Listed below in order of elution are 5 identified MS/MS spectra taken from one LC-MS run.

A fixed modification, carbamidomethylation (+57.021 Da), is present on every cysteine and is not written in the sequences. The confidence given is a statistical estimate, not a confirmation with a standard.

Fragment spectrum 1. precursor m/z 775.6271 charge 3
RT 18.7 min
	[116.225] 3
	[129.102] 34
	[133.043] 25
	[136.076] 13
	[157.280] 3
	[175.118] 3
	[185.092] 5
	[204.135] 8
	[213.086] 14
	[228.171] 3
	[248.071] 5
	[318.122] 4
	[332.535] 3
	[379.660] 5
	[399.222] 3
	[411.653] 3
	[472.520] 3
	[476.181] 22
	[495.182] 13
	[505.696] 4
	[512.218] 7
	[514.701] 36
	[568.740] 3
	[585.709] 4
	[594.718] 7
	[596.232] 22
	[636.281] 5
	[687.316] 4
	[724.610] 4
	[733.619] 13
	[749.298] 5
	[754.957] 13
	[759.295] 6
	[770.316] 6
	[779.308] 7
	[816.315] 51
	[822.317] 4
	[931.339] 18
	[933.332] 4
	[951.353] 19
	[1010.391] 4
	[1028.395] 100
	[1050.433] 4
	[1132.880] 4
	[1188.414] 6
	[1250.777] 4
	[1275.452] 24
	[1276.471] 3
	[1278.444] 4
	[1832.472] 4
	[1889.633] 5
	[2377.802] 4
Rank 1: GDVKCDM[Oxidation]EVSCPDGYTCCR 99%
Modified residues: oxidation on M7
Matched intensity: 73%
Cleavages seen: 11 of 18
Interpreted peaks:
	[116.225] 3 = unknown
	[129.102] 34 = unknown
	[133.043] 25 = immonium C(cam)
	[136.076] 13 = immonium Y
	[157.280] 3 = unknown
	[175.118] 3 = y1
	[185.092] 5 = PD-28 internal
	[204.135] 8 = unknown
	[213.086] 14 = PD internal
	[228.171] 3 = VK internal
	[248.071] 5 = SC internal
	[318.122] 4 = y2-17
	[332.535] 3 = unknown
	[379.660] 5 = unknown
	[399.222] 3 = unknown
	[411.653] 3 = b7(2+)
	[472.520] 3 = unknown
	[476.181] 22 = b8(2+)
	[495.182] 13 = y3
	[505.696] 4 = y8-18(2+)
	[512.218] 7 = unknown
	[514.701] 36 = y8(2+)
	[568.740] 3 = unknown
	[585.709] 4 = y9-18(2+)
	[594.718] 7 = y9(2+)
	[596.232] 22 = y4
	[636.281] 5 = unknown
	[687.316] 4 = unknown
	[724.610] 4 = unknown
	[733.619] 13 = unknown
	[749.298] 5 = unknown
	[754.957] 13 = unknown
	[759.295] 6 = y5
	[770.316] 6 = unknown
	[779.308] 7 = unknown
	[816.315] 51 = y6
	[822.317] 4 = b7
	[931.339] 18 = y7
	[933.332] 4 = b8-18
	[951.353] 19 = b8
	[1010.391] 4 = y8-18
	[1028.395] 100 = y8
	[1050.433] 4 = b9
	[1132.880] 4 = unknown
	[1188.414] 6 = y9
	[1250.777] 4 = unknown
	[1275.452] 24 = y10
	[1276.471] 3 = unknown
	[1278.444] 4 = unknown
	[1832.472] 4 = unknown
	[1889.633] 5 = unknown
	[2377.802] 4 = unknown

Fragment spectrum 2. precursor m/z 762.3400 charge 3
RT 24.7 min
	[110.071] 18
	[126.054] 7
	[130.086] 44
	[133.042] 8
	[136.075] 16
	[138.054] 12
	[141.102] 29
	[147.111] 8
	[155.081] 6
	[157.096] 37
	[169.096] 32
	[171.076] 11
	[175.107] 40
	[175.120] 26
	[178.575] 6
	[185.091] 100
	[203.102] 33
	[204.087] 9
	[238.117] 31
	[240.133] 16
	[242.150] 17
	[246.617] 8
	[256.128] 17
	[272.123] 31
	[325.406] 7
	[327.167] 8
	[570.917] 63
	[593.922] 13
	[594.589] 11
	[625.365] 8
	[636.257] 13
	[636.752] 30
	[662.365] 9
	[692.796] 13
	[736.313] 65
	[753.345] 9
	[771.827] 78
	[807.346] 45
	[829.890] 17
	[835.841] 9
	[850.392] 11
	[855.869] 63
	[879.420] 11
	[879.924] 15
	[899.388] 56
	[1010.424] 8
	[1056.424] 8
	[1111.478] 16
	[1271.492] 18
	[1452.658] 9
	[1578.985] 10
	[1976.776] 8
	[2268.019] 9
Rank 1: [Acetyl]-SRTTSPAASICTCHNNFYR 90%
Modified residues: acetylation on the N-terminus
Matched intensity: 44%
Cleavages seen: 11 of 18
Interpreted peaks:
	[110.071] 18 = immonium H
	[126.054] 7 = unknown
	[130.086] 44 = unknown
	[133.042] 8 = immonium C(cam)
	[136.075] 16 = immonium Y
	[138.054] 12 = unknown
	[141.102] 29 = unknown
	[147.111] 8 = unknown
	[155.081] 6 = unknown
	[157.096] 37 = unknown
	[169.096] 32 = unknown
	[171.076] 11 = unknown
	[175.107] 40 = unknown
	[175.120] 26 = y1
	[178.575] 6 = unknown
	[185.091] 100 = unknown
	[203.102] 33 = unknown
	[204.087] 9 = unknown
	[238.117] 31 = SPA-18 internal
	[240.133] 16 = PAA internal
	[242.150] 17 = unknown
	[246.617] 8 = unknown
	[256.128] 17 = SPA internal
	[272.123] 31 = unknown
	[325.406] 7 = unknown
	[327.167] 8 = SPAA internal
	[570.917] 63 = unknown
	[593.922] 13 = unknown
	[594.589] 11 = unknown
	[625.365] 8 = unknown
	[636.257] 13 = y9(2+)
	[636.752] 30 = unknown
	[662.365] 9 = unknown
	[692.796] 13 = y10(2+)
	[736.313] 65 = y11(2+)
	[753.345] 9 = unknown
	[771.827] 78 = y12(2+)
	[807.346] 45 = y13(2+)
	[829.890] 17 = unknown
	[835.841] 9 = unknown
	[850.392] 11 = y6
	[855.869] 63 = y14(2+)
	[879.420] 11 = unknown
	[879.924] 15 = unknown
	[899.388] 56 = y15(2+)
	[1010.424] 8 = y7
	[1056.424] 8 = unknown
	[1111.478] 16 = y8
	[1271.492] 18 = y9
	[1452.658] 9 = unknown
	[1578.985] 10 = unknown
	[1976.776] 8 = unknown
	[2268.019] 9 = unknown

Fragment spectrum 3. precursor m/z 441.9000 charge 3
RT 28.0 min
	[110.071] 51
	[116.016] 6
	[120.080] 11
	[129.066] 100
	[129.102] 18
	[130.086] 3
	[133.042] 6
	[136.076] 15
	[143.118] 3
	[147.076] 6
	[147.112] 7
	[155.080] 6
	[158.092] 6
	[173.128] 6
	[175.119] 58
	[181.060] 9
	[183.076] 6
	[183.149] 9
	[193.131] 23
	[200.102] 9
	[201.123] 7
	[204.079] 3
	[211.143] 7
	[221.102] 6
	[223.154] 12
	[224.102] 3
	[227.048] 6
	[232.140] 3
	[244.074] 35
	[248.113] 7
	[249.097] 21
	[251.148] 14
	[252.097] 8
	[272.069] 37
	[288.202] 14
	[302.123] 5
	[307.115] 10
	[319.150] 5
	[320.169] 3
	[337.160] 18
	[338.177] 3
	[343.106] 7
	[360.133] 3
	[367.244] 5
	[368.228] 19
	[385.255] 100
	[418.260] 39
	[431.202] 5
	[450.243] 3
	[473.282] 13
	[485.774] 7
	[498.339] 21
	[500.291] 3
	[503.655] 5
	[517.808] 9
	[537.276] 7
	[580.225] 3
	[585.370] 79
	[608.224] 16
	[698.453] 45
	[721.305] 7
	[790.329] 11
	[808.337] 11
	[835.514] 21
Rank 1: ECAQHLSLPLR 99%
Modified residues: only the fixed ones
Matched intensity: 66%
Cleavages seen: 8 of 10
Interpreted peaks:
	[110.071] 51 = immonium H
	[116.016] 6 = unknown
	[120.080] 11 = unknown
	[129.066] 100 = unknown
	[129.102] 18 = unknown
	[130.086] 3 = unknown
	[133.042] 6 = immonium C(cam)
	[136.076] 15 = unknown
	[143.118] 3 = unknown
	[147.076] 6 = unknown
	[147.112] 7 = unknown
	[155.080] 6 = unknown
	[158.092] 6 = y1-17
	[173.128] 6 = LS-28 internal
	[175.119] 58 = y1
	[181.060] 9 = unknown
	[183.076] 6 = unknown
	[183.149] 9 = LP-28 internal
	[193.131] 23 = y3(2+)
	[200.102] 9 = AQ internal
	[201.123] 7 = LS internal
	[204.079] 3 = unknown
	[211.143] 7 = LP internal
	[221.102] 6 = unknown
	[223.154] 12 = HL-28 internal
	[224.102] 3 = unknown
	[227.048] 6 = unknown
	[232.140] 3 = unknown
	[244.074] 35 = unknown
	[248.113] 7 = unknown
	[249.097] 21 = unknown
	[251.148] 14 = HL internal
	[252.097] 8 = unknown
	[272.069] 37 = b2-18
	[288.202] 14 = y2
	[302.123] 5 = unknown
	[307.115] 10 = unknown
	[319.150] 5 = unknown
	[320.169] 3 = unknown
	[337.160] 18 = AQH internal
	[338.177] 3 = unknown
	[343.106] 7 = b3-18
	[360.133] 3 = CAQ internal
	[367.244] 5 = y3-18
	[368.228] 19 = y3-17
	[385.255] 100 = y3
	[418.260] 39 = y7(2+)
	[431.202] 5 = unknown
	[450.243] 3 = AQHL internal
	[473.282] 13 = y8-18(2+)
	[485.774] 7 = unknown
	[498.339] 21 = y4
	[500.291] 3 = unknown
	[503.655] 5 = unknown
	[517.808] 9 = y9(2+)
	[537.276] 7 = unknown
	[580.225] 3 = unknown
	[585.370] 79 = y5
	[608.224] 16 = b5-18
	[698.453] 45 = y6
	[721.305] 7 = b6-18
	[790.329] 11 = unknown
	[808.337] 11 = b7-18
	[835.514] 21 = y7

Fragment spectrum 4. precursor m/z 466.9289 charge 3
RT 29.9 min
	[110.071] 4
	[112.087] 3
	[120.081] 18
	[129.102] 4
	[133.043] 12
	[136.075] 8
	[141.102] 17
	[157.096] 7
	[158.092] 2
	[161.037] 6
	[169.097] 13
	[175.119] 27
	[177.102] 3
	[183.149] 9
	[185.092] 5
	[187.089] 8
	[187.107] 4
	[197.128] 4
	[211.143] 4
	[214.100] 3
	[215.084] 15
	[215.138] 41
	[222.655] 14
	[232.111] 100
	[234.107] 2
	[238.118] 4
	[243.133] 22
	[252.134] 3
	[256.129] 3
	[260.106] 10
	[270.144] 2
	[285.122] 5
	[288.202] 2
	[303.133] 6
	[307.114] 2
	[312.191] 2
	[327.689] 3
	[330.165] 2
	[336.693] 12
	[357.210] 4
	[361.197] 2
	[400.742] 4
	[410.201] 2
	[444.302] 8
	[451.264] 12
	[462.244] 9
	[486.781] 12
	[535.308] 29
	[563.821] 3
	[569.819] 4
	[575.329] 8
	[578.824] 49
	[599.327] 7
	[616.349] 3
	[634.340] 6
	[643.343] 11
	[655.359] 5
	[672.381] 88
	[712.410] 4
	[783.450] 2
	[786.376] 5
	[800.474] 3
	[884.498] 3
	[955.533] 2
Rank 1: LESPATALGDIRR 99%
Modified residues: none
Matched intensity: 41%
Cleavages seen: 9 of 12
Interpreted peaks:
	[110.071] 4 = unknown
	[112.087] 3 = immonium R-17
	[120.081] 18 = unknown
	[129.102] 4 = unknown
	[133.043] 12 = unknown
	[136.075] 8 = unknown
	[141.102] 17 = unknown
	[157.096] 7 = unknown
	[158.092] 2 = y1-17
	[161.037] 6 = unknown
	[169.097] 13 = unknown
	[175.119] 27 = y1
	[177.102] 3 = unknown
	[183.149] 9 = unknown
	[185.092] 5 = unknown
	[187.089] 8 = unknown
	[187.107] 4 = unknown
	[197.128] 4 = unknown
	[211.143] 4 = unknown
	[214.100] 3 = unknown
	[215.084] 15 = unknown
	[215.138] 41 = a2
	[222.655] 14 = y3(2+)
	[232.111] 100 = unknown
	[234.107] 2 = unknown
	[238.118] 4 = SPA-18 internal
	[243.133] 22 = b2
	[252.134] 3 = PAT-18 internal
	[256.129] 3 = SPA internal
	[260.106] 10 = unknown
	[270.144] 2 = PAT internal
	[285.122] 5 = unknown
	[288.202] 2 = unknown
	[303.133] 6 = unknown
	[307.114] 2 = unknown
	[312.191] 2 = unknown
	[327.689] 3 = unknown
	[330.165] 2 = b3
	[336.693] 12 = unknown
	[357.210] 4 = y10(3+)
	[361.197] 2 = unknown
	[400.742] 4 = y7(2+)
	[410.201] 2 = unknown
	[444.302] 8 = y3
	[451.264] 12 = y8(2+)
	[462.244] 9 = unknown
	[486.781] 12 = y9(2+)
	[535.308] 29 = y10(2+)
	[563.821] 3 = unknown
	[569.819] 4 = y11-18(2+)
	[575.329] 8 = unknown
	[578.824] 49 = y11(2+)
	[599.327] 7 = y5-17
	[616.349] 3 = y5
	[634.340] 6 = y12-18(2+)
	[643.343] 11 = y12(2+)
	[655.359] 5 = unknown
	[672.381] 88 = unknown
	[712.410] 4 = y6-17
	[783.450] 2 = y7-17
	[786.376] 5 = unknown
	[800.474] 3 = y7
	[884.498] 3 = y8-17
	[955.533] 2 = y9-17

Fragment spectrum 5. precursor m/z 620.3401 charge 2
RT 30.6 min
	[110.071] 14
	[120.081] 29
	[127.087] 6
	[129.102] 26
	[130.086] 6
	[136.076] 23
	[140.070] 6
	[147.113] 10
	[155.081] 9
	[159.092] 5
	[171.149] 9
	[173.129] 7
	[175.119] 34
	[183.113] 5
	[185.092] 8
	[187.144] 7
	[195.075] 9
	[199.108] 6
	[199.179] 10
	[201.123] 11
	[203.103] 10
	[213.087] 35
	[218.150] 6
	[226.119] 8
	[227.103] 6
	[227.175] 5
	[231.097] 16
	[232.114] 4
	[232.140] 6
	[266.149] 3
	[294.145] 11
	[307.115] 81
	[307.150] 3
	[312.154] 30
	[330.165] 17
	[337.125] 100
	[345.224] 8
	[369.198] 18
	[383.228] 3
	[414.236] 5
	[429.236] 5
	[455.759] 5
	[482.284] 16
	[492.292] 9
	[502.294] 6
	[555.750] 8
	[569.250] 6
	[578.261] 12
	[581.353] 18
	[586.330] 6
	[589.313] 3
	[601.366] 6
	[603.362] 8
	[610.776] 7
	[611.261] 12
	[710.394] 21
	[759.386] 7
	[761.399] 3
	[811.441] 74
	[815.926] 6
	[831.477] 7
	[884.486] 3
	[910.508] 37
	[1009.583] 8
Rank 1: ETVVTEVLGHR 99%
Modified residues: none
Matched intensity: 39%
Cleavages seen: 8 of 10
Interpreted peaks:
	[110.071] 14 = immonium H
	[120.081] 29 = unknown
	[127.087] 6 = unknown
	[129.102] 26 = unknown
	[130.086] 6 = unknown
	[136.076] 23 = unknown
	[140.070] 6 = unknown
	[147.113] 10 = unknown
	[155.081] 9 = unknown
	[159.092] 5 = unknown
	[171.149] 9 = unknown
	[173.129] 7 = unknown
	[175.119] 34 = y1
	[183.113] 5 = unknown
	[185.092] 8 = unknown
	[187.144] 7 = unknown
	[195.075] 9 = unknown
	[199.108] 6 = unknown
	[199.179] 10 = unknown
	[201.123] 11 = unknown
	[203.103] 10 = a2
	[213.087] 35 = b2-18
	[218.150] 6 = unknown
	[226.119] 8 = unknown
	[227.103] 6 = unknown
	[227.175] 5 = unknown
	[231.097] 16 = b2
	[232.114] 4 = unknown
	[232.140] 6 = unknown
	[266.149] 3 = unknown
	[294.145] 11 = unknown
	[307.115] 81 = unknown
	[307.150] 3 = unknown
	[312.154] 30 = b3-18
	[330.165] 17 = b3
	[337.125] 100 = unknown
	[345.224] 8 = unknown
	[369.198] 18 = y3
	[383.228] 3 = unknown
	[414.236] 5 = unknown
	[429.236] 5 = b4
	[455.759] 5 = y8(2+)
	[482.284] 16 = y4
	[492.292] 9 = unknown
	[502.294] 6 = unknown
	[555.750] 8 = unknown
	[569.250] 6 = unknown
	[578.261] 12 = unknown
	[581.353] 18 = y5
	[586.330] 6 = unknown
	[589.313] 3 = unknown
	[601.366] 6 = unknown
	[603.362] 8 = unknown
	[610.776] 7 = unknown
	[611.261] 12 = unknown
	[710.394] 21 = y6
	[759.386] 7 = unknown
	[761.399] 3 = unknown
	[811.441] 74 = y7
	[815.926] 6 = unknown
	[831.477] 7 = unknown
	[884.486] 3 = unknown
	[910.508] 37 = y8
	[1009.583] 8 = y9

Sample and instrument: The analysed material came from Homo sapiens. Conditions of this sample: material: urine; clinical group: healthy; extract: protein fraction (ultrafiltration retentate, digested); fraction: fraction 6; method: LC-MS/MS, Q Exactive. Fragmentation | HCD.